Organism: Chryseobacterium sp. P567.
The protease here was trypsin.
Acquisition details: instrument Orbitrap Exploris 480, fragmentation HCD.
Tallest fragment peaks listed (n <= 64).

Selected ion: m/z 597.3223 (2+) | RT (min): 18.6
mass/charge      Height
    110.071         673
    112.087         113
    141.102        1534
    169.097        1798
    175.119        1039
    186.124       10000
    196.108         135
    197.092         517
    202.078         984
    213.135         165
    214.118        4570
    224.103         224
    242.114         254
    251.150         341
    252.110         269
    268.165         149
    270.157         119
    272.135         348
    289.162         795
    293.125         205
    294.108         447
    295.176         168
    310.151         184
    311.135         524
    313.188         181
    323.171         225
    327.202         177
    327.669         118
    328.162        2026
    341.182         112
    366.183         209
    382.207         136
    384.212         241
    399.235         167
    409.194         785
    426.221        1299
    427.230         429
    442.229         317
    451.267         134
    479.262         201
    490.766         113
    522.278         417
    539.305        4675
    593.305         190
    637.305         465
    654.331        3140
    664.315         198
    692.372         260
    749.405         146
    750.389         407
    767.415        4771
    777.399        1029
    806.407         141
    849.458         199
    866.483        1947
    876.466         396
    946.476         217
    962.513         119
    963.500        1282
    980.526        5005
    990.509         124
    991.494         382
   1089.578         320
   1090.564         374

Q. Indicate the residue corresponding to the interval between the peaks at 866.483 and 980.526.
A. Delta = 114.043; match: asparagine (N) (residue mass 114.043).

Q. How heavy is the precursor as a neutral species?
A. The m/z less the proton mass (1.00728), all multiplied by 2, is 1192.630 Da.

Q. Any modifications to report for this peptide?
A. None to report.

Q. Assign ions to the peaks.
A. y1 +R = 175.119, y2 +N = 289.162, y3 +H = 426.221, y4 +I = 539.305, y5 +D = 654.331, y5++ = 327.669, y6 +L = 767.415, y6++ = 384.212, y7 +V = 866.483, y8 +N = 980.526, y8++ = 490.766, b2 +NV = 214.118, b3 +N = 328.162, b4 +V = 427.230, y2-NH3 = 272.135, y3-NH3 = 409.194, y4-NH3 = 522.278, y5-NH3 = 637.305, y6-H2O = 749.405, y6-NH3 = 750.389, y7-NH3 = 849.458, y8-H2O = 962.513, y8-NH3 = 963.500, b2-H2O = 196.108, b2-NH3 = 197.092, b3-H2O = 310.151, b3-NH3 = 311.135, a2 = 186.124, a4 = 399.235, int IH = 251.150, int HN = 252.110, int VNV = 313.188, int NVL = 327.202, int NVLD = 442.229, int LDIH = 479.262, Imm-H = 110.071, Imm-R-NH3 = 112.087

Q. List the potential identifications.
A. NVNVLDIHNR
Posterior probability: 0.99

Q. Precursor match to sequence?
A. The calculated m/z comes out at 597.3229, for an error of -1.0 ppm.

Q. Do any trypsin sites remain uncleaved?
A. No, none.

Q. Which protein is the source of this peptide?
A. Cyanophycinase (EG352_04560, A0A5R9PVE0, Chryseobacterium indologenes), residues 84 to 93; the same sequence is also encoded elsewhere (other genes: 2).

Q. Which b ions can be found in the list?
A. b2, b3 and b4.